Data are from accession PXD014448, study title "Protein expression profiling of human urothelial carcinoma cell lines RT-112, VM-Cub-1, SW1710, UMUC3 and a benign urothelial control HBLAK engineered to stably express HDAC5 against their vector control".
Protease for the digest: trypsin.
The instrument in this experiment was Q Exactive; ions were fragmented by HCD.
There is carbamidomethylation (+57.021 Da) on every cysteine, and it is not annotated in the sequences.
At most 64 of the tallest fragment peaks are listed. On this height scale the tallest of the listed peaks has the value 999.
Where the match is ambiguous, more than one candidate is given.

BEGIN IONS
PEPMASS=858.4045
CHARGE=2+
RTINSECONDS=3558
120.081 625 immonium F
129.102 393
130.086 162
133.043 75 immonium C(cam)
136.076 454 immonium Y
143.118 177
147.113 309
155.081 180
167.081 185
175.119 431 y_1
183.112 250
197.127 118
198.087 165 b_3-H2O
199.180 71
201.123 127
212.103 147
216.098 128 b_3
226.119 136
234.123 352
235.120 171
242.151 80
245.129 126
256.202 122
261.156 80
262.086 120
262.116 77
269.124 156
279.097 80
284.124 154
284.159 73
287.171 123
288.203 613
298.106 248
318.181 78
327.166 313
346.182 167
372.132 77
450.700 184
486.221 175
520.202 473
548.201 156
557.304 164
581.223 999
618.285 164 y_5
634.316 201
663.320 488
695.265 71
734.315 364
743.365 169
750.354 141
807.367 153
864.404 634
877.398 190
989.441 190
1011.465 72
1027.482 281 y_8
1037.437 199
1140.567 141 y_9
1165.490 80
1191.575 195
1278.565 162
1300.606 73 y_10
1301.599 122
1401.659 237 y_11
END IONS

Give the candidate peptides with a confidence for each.
  ASGVTCLYFVEEGQR: almost certain, 99%